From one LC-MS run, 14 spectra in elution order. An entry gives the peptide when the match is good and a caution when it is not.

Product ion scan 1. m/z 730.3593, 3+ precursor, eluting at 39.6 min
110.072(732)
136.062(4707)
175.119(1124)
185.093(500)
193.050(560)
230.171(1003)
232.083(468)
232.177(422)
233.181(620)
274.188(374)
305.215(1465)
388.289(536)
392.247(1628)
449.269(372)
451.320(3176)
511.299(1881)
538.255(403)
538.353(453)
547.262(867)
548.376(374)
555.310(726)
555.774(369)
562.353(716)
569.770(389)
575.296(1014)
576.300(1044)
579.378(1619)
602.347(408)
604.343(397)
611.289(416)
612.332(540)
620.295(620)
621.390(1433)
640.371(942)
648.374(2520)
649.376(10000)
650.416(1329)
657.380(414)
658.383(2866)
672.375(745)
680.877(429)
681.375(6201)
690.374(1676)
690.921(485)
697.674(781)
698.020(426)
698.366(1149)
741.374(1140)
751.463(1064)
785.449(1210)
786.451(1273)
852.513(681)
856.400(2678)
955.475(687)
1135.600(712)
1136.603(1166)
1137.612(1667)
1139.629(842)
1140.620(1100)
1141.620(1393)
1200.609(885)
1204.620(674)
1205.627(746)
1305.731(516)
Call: [TMTpro]-SYGEDVS[Phospho]NTTTAQK[TMTpro]
Confidence: 0.90
Alternative assignments: [TMTpro]-SYGEDVSNT[Phospho]TTAQK[TMTpro] [0.05]
Peak annotations under the best match: 305.215: intact tag, 392.247: b1+, 451.320: y1+, 555.310: b2+, 562.353: y2-NH3+, 579.378: y2+, 612.332: b3+, 650.416: y3+, 741.374: b4+, 751.463: y4+, 852.513: y5+, 856.400: b5+, 955.475: b6+

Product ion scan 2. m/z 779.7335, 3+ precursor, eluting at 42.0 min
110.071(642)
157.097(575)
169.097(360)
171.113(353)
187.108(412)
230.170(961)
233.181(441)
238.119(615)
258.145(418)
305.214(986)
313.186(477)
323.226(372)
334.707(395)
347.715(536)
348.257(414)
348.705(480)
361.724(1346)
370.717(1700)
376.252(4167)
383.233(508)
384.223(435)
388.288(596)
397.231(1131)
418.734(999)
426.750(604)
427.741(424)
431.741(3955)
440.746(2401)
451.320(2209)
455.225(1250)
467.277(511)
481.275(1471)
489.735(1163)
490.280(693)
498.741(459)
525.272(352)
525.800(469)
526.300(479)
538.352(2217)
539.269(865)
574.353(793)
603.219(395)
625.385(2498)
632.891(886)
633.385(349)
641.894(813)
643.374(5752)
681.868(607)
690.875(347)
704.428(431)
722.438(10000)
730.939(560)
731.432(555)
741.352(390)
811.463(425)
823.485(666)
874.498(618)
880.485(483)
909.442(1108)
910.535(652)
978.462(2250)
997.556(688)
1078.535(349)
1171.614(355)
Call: [TMTpro]-APTS[Phospho]PASVASSSSTPSSK[TMTpro]
Confidence: 0.98
Alternative assignments: none found
Peak annotations: 169.097: int. PA, 171.113: int. VA, 187.108: int. SV, 258.145: int. ASV, 305.214: intact tag, 348.257: a1+, 361.724: y4++, 376.252: b1+, 451.320: y1+, 538.352: y2+, 574.353: b3+, 625.385: y3+, 643.374: b4-H3PO4+, 704.428: y4-H2O+, 722.438: y4+, 741.352: b4+, 811.463: b6-H3PO4+, 823.485: y5+, 909.442: b6+, 978.462: b7-H2O+, 997.556: y7+, 1171.614: y9+

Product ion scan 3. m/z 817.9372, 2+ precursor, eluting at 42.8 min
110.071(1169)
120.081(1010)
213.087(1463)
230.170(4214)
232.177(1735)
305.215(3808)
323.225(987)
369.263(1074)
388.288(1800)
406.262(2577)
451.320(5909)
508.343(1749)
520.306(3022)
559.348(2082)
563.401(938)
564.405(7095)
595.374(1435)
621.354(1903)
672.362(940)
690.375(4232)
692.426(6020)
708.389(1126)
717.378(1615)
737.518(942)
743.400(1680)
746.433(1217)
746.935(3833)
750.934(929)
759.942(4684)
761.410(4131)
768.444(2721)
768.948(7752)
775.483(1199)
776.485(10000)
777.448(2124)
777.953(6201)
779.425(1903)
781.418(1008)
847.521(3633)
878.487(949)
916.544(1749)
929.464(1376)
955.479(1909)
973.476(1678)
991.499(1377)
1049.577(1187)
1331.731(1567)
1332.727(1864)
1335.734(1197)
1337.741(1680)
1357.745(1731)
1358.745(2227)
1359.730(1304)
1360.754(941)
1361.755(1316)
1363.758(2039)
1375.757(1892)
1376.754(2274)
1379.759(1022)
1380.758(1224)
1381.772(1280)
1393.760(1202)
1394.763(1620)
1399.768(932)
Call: [TMTpro]-TNTS[Phospho]APDLK[TMTpro]
Confidence: 0.99
Alternative assignments: none found
Peak annotations: 305.215: intact tag, 406.262: b1+, 451.320: y1+, 520.306: b2+, 564.405: y2+, 621.354: b3+, 690.375: b4-H3PO4+, 761.410: b5-H3PO4+, 768.948: precursor-H3PO4++, 776.485: y4+, 847.521: y5+, 916.544: y6-H3PO4+

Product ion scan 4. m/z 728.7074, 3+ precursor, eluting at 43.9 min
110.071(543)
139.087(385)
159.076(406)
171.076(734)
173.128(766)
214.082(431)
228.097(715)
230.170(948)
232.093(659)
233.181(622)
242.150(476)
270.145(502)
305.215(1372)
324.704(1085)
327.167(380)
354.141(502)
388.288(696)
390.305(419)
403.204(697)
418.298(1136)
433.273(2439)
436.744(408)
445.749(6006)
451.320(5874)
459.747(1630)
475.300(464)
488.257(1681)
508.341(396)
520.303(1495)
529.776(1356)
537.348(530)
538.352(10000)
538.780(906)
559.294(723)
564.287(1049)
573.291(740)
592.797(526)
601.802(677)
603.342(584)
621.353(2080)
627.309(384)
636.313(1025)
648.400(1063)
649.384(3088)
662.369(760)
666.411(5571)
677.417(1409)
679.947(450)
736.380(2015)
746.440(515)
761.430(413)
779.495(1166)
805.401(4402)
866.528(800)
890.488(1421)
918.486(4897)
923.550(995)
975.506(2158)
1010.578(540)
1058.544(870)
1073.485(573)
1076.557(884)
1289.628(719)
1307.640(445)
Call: [TMTpro]-QSTDS[Phospho]LGTSGSLQSK[TMTpro]
Confidence: 0.99
Alternative assignments: none found
Peak annotations: 159.076: int. GT, 214.082: int. SGS-H2O, 232.093: int. SGS, 242.150: int. LQ, 305.215: intact tag, 324.704: y3-H2O++, 433.273: b1+, 451.320: y1+, 520.303: b2+, 538.352: y2+, 603.342: b3-H2O+, 621.353: b3+, 648.400: y3-H2O+, 649.384: y3-NH3+, 666.411: y3+, 736.380: b4+, 779.495: y4+, 805.401: b5-H3PO4+, 866.528: y5+, 918.486: b6-H3PO4+, 923.550: y6+, 975.506: b7-H3PO4+, 1010.578: y7+, 1073.485: b7+, 1076.557: b8-H3PO4+, 1307.640: b11-H3PO4+

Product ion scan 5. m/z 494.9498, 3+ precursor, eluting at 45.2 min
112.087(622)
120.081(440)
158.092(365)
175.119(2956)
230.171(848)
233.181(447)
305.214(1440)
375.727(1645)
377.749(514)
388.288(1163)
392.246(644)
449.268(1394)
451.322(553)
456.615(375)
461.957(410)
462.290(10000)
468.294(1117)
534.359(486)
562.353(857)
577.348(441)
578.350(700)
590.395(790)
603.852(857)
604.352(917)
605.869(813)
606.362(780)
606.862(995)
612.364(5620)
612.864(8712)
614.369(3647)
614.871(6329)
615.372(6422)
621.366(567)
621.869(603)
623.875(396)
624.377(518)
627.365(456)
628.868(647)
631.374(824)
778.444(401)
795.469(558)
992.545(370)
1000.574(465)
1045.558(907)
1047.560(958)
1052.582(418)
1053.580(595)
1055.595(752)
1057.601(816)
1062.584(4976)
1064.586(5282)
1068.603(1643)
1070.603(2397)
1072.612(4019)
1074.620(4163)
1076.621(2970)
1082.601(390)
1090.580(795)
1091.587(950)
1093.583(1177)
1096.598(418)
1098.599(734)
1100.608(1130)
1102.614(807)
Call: [TMTpro]-SGLS[Phospho]FK[TMTpro]R
Confidence: 0.85
Alternative assignments: none found
Peak annotations: 112.087: imm R-NH3, 120.081: imm F, 158.092: y1-NH3+, 175.119: y1+, 305.214: intact tag, 377.749: y3++, 392.246: b1+, 449.268: b2+, 462.290: precursor-H3PO4+++, 534.359: a3+, 562.353: b3+, 590.395: y2-NH3+, 631.374: b4-H3PO4+, 778.444: b5-H3PO4+, 1091.587: y6+

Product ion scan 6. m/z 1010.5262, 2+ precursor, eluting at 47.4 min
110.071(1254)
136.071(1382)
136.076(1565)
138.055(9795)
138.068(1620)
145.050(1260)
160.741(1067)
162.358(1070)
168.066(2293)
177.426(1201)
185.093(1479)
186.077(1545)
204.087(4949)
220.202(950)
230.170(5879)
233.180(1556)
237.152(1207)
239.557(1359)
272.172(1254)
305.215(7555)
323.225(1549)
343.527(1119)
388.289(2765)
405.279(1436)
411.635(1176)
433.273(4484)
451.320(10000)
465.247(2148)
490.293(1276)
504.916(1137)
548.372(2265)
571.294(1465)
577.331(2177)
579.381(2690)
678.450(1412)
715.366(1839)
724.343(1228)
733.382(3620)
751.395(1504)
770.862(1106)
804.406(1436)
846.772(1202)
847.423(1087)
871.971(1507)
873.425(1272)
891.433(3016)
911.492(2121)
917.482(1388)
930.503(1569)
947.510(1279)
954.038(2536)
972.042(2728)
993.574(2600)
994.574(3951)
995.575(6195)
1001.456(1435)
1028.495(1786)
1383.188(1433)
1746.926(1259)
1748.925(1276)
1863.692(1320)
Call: [TMTpro]-QGSSSPVPS[Phospho]MVQK[TMTpro]
Confidence: 0.70
Alternative assignments: [TMTpro]-QGSSS[Phospho]PVPSMVQK[TMTpro] [0.20]; [TMTpro]-QGSS[Phospho]SPVPSMVQK[TMTpro] [0.10]
Peak annotations under the best match: 305.215: intact tag, 405.279: a1+, 433.273: b1+, 451.320: y1+, 490.293: b2+, 577.331: b3+, 579.381: y2+, 678.450: y3+, 733.382: b5-H2O+, 751.395: b5+, 930.503: b7-NH3+, 947.510: b7+

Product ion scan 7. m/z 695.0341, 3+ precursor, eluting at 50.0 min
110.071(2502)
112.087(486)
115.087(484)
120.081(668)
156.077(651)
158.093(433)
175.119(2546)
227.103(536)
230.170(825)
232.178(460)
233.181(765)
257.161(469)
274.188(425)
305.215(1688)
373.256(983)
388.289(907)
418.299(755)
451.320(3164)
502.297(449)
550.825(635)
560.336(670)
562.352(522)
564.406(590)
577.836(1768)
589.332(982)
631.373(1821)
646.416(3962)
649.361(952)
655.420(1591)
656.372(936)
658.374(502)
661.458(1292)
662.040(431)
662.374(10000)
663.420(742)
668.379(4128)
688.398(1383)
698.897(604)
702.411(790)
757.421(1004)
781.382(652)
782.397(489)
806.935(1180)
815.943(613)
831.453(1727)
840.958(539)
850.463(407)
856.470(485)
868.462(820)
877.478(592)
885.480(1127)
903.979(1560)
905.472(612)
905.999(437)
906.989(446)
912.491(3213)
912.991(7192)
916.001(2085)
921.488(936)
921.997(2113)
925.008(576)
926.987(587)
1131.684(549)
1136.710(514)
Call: [TMTpro]-PGTAAELRQS[Phospho]VSEVVR
Confidence: 0.99
Alternative assignments: none found
Peak annotations: 112.087: imm R-NH3, 158.093: y1-NH3+, 175.119: y1+, 257.161: y2-NH3+, 274.188: y2+, 305.215: intact tag, 373.256: y3+, 502.297: y4+, 550.825: b8++, 560.336: b3+, 577.836: y10-H3PO4++, 589.332: y5+, 631.373: b4+, 649.361: b10-H3PO4++, 662.374: precursor-H3PO4+++, 688.398: y6+, 698.897: b11-H3PO4++, 702.411: b5+, 757.421: y7-H3PO4+, 782.397: b12-H2O++, 806.935: b13-H3PO4++, 831.453: b6+, 856.470: b14-H3PO4++, 885.480: y8-H3PO4+, 905.999: b15-H3PO4++

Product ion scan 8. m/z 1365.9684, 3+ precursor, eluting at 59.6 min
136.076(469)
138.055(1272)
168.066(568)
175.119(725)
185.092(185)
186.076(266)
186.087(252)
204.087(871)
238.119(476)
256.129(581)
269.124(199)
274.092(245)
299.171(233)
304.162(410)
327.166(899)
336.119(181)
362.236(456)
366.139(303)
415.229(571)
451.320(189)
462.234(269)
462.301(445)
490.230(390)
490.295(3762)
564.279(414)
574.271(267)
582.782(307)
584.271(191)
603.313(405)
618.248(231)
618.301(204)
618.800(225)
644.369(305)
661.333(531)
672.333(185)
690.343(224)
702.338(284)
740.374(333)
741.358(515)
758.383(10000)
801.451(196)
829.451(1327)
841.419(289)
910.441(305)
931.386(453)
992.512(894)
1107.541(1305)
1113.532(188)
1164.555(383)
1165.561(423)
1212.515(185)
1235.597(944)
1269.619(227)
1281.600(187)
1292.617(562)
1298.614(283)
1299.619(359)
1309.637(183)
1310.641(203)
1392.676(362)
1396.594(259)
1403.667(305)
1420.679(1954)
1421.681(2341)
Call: [TMTpro]-GQPGNAYDGAGQPSAAYLSM[Oxidation]SQGAVANANST[Phospho]PPPYER as its M+1 isotope
Confidence: 0.75
Alternative assignments: [TMTpro]-GQPGNAYDGAGQPSAAYLSM[Oxidation]SQGAVANANS[Phospho]TPPPYER as its M+1 isotope [0.15]
Peak annotations under the best match: 136.076: imm Y, 175.119: y1+, 185.092: int. PS, 186.087: int. NA, 238.119: int. PSA-H2O, 256.129: int. PSA, 269.124: int. PGN, 299.171: int. GAVA, 304.162: y2+, 327.166: int. PSAA, 336.119: int. YDG, 362.236: b1+, 462.301: a2+, 490.230: int. PSAAY, 490.295: b2+, 564.279: y4+, 584.271: int. PPPYE, 603.313: int. PSAAYL, 618.248: int. PGNAYD, 644.369: b4+, 661.333: y5+, 740.374: y6-H2O+, 741.358: y6-NH3+, 758.383: y6+, 801.451: a6+, 829.451: b6+, 841.419: y7-H3PO4+, 992.512: b7+, 1107.541: b8+, 1113.532: y10-H3PO4+, 1164.555: b9+, 1165.561: b9+ M+1, 1235.597: b10+, 1292.617: b11+, 1298.614: y12-H3PO4+, 1299.619: y12-H3PO4+ M+1, 1392.676: a12+, 1396.594: y12+, 1420.679: b12+, 1421.681: b12+ M+1

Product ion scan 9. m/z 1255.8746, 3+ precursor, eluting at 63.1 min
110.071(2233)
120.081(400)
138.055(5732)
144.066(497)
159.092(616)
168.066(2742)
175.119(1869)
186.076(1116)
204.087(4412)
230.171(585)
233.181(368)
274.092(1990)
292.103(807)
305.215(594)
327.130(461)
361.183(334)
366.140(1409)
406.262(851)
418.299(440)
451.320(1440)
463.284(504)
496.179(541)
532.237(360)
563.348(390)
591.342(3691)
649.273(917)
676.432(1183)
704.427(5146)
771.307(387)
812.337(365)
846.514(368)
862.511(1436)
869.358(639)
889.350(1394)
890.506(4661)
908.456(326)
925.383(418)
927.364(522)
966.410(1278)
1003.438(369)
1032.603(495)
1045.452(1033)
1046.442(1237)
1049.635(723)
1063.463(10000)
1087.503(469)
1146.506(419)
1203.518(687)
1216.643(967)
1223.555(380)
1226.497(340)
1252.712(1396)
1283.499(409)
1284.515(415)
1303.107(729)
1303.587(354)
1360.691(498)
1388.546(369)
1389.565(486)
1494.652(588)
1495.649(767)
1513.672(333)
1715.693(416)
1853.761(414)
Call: [TMTpro]-TGQIWPNDGEGAFHGDADGSFGT[Phospho]PPGYGC[Carbamidomethyl]AADR as its M+1 isotope
Confidence: 0.95
Alternative assignments: none found
Peak annotations: 110.071: imm H, 120.081: imm F, 159.092: imm W, 175.119: y1+, 305.215: intact tag, 327.130: int. PND, 361.183: y3+, 406.262: b1+, 463.284: b2+, 532.237: y10++, 563.348: a3+, 591.342: b3+, 649.273: y6+, 676.432: a4+, 704.427: b4+, 812.337: y7+, 862.511: a5+, 869.358: y8+, 890.506: b5+, 966.410: y9+, 1045.452: y10-H2O+, 1046.442: y10-NH3+, 1063.463: y10+, 1146.506: y11-H3PO4+, 1203.518: y12-H3PO4+, 1223.555: b21-H2O++, 1283.499: y12-H2O+, 1494.652: y15-H3PO4+, 1495.649: y15-H3PO4+ M+1

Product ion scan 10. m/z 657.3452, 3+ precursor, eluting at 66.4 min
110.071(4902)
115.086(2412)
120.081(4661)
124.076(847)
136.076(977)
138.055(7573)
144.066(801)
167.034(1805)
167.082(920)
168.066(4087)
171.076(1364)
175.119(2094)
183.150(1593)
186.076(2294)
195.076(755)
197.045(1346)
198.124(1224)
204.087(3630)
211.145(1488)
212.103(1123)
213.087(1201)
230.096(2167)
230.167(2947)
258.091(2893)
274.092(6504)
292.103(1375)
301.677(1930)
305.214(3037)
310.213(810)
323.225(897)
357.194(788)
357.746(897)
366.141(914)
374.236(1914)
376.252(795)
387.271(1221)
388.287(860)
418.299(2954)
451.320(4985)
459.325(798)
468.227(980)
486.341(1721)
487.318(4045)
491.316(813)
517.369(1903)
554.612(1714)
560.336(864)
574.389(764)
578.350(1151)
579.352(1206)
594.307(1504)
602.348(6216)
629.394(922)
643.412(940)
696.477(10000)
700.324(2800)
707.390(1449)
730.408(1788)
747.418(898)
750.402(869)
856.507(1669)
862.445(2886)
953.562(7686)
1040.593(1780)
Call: [TMTpro]-S[Phospho]LDQTSPC[Carbamidomethyl]PLVLVR as its M+1 isotope
Confidence: 0.99
Alternative assignments: none found
Peak annotations: 175.119: y1+, 305.214: intact tag, 310.213: int. PLV, 387.271: y3+, 468.227: int. PC[Carbamidomethyl]PL, 486.341: y4+, 487.318: b2-H3PO4+, 602.348: b3-H3PO4+, 696.477: y6+, 700.324: b3+, 730.408: b4-H3PO4+, 856.507: y7+, 953.562: y8+, 1040.593: y9+

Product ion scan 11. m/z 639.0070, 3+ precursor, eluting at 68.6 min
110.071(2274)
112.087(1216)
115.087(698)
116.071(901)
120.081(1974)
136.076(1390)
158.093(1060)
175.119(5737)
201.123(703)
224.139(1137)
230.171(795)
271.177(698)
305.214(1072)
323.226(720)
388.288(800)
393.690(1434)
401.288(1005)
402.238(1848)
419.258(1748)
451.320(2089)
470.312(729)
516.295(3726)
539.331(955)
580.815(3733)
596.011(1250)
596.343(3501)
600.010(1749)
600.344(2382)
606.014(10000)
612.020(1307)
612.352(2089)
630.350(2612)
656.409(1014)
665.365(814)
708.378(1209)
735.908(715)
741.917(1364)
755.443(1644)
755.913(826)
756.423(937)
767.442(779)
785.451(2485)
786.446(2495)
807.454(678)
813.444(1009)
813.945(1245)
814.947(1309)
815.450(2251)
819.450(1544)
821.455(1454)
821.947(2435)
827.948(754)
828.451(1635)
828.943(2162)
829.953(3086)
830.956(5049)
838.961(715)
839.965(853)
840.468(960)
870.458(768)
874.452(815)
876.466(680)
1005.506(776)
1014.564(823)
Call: [TMTpro]-NLRDIDEVSS[Phospho]LLR as its M+1 isotope
Confidence: 0.85
Alternative assignments: none found
Peak annotations: 112.087: imm R-NH3, 158.093: y1-NH3+, 175.119: y1+, 271.177: y2-NH3+, 305.214: intact tag, 401.288: y3+, 402.238: b4++, 419.258: b1+, 470.312: y4-H3PO4+, 516.295: b6++, 580.815: b7++, 606.014: precursor-H3PO4+++, 630.350: b8++, 656.409: y6-H3PO4+, 708.378: b10-H3PO4++, 786.446: b4-NH3+, 821.455: b12-H3PO4++, 870.458: b12++, 1014.564: b6-NH3+

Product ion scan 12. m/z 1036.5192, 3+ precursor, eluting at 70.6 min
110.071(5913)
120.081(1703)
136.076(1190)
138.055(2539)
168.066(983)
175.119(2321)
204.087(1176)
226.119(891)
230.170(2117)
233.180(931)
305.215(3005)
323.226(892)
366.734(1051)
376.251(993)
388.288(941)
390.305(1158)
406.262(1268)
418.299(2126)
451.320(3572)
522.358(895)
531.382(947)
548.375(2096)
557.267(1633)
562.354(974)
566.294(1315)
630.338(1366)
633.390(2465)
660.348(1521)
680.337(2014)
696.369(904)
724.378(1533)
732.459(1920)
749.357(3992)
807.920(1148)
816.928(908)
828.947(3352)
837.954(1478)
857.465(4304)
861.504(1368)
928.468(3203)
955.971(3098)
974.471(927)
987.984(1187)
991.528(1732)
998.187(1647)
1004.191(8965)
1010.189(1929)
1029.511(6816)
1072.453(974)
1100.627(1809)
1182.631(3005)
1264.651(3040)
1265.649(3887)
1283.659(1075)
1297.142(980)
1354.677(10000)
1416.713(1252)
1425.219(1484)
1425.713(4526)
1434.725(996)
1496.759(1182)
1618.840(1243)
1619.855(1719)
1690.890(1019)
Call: [TMTpro]-ASVAVSSFEHAGPSLPGLS[Phospho]PGAC[Carbamidomethyl]SLPAR as its M+1 isotope
Confidence: 0.90
Alternative assignments: none found
Peak annotations: 110.071: imm H, 120.081: imm F, 175.119: y1+, 226.119: int. AGP, 305.215: intact tag, 376.251: b1+, 562.354: b3+, 633.390: b4+, 660.348: b10++, 724.378: b12++, 732.459: b5+, 928.468: y9+, 1182.631: b9+, 1264.651: y13-H3PO4+, 1265.649: y13-H3PO4+ M+1, 1618.840: y17-H3PO4+, 1619.855: y17-H3PO4+ M+1

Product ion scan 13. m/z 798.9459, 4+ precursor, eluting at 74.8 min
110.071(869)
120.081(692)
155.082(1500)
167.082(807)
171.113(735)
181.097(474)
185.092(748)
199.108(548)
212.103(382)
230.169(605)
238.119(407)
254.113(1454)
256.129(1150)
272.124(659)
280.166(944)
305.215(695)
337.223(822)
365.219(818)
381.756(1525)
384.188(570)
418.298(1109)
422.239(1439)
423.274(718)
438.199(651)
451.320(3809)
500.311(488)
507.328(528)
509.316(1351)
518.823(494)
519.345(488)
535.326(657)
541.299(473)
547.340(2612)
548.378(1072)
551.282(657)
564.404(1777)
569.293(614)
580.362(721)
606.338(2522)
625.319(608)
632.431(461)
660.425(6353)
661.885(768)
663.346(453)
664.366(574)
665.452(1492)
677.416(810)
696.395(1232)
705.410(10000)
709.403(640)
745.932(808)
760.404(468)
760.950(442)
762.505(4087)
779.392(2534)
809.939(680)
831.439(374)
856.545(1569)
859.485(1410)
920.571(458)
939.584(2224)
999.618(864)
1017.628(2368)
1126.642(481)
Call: [TMTpro]-IEIPVT[Phospho]PTGQSVPSSPSIPGTPTLK[TMTpro] as its M+1 isotope
Confidence: 0.85
Alternative assignments: none found
Peak annotations: 155.082: int. PG, 167.082: int. PS-H2O, 171.113: int. PT-CO, 181.097: int. PT-H2O, 185.092: int. PS, 199.108: int. PT, 238.119: int. PTG-H2O, 254.113: int. PSS-H2O, 256.129: int. PTG, 272.124: int. PSS, 305.215: intact tag, 381.756: y4++, 384.188: int. PTGQ, 418.298: b1+, 423.274: y5-H2O++, 451.320: y1+, 500.311: y7-H2O++, 509.316: y7++, 519.345: a2+, 547.340: b2+, 564.404: y2+, 569.293: int. PSSPSI, 632.431: a3+, 660.425: b3+, 665.452: y3+, 762.505: y4+, 856.545: b5+, 920.571: y6+, 939.584: b6-H3PO4+, 999.618: y7-H2O+, 1017.628: y7+

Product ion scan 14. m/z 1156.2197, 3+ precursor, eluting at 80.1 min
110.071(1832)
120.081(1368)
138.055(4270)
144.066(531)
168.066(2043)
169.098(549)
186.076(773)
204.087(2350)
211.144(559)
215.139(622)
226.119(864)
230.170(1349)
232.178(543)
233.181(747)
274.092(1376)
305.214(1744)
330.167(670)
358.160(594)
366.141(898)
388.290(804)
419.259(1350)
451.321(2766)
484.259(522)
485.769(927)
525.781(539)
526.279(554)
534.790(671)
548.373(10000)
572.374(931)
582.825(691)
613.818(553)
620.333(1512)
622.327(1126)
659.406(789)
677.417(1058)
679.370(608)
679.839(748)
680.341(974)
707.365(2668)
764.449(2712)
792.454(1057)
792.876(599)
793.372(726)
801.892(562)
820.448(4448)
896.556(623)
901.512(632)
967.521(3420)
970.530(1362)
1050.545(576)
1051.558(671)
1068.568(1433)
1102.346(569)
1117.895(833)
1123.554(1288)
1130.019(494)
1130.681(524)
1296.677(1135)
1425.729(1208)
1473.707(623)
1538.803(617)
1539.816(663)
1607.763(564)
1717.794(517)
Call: [TMTpro]-NSNSLFTLDELIDQDDC[Carbamidomethyl]IS[Phospho]HSEPK[TMTpro] as its M+1 isotope
Confidence: 0.98
Alternative assignments: none found
Peak annotations: 110.071: imm H, 120.081: imm F, 215.139: int. TL, 305.214: intact tag, 330.167: int. TLD, 358.160: int. LDE, 419.259: b1+, 451.321: y1+, 485.769: y6-H3PO4++, 548.373: y2+, 620.333: b3+, 622.327: y8-H3PO4++, 659.406: y3-H2O+, 677.417: y3+, 679.370: a4+, 679.839: y9-H3PO4++, 680.341: y9-H3PO4++ M+1, 707.365: b4+, 764.449: y4+, 792.454: a5+, 820.448: b5+, 901.512: y5+, 967.521: b6+, 970.530: y6-H3PO4+, 1068.568: b7+, 1296.677: b9+, 1425.729: b10+, 1473.707: y10-H3PO4+, 1538.803: b11+, 1539.816: b11+ M+1

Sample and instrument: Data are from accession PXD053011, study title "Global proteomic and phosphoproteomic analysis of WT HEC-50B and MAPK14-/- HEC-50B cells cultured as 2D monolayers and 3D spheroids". The analysed material came from Homo sapiens. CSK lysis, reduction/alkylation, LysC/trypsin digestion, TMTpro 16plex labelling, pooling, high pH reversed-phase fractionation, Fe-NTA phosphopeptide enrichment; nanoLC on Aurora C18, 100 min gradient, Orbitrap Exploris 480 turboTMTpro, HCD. Conditions of this sample: strain: HEC-50B; material: cells; time: 12 days culture; extract: phosphopeptides (Fe-NTA enrichment); mixed conditions: wild type and MAPK14 knockout, 2D monolayer and 3D spheroid; fraction: 3. Protease: trypsin. The instrument in this experiment was Orbitrap Exploris 480; ions were fragmented by HCD.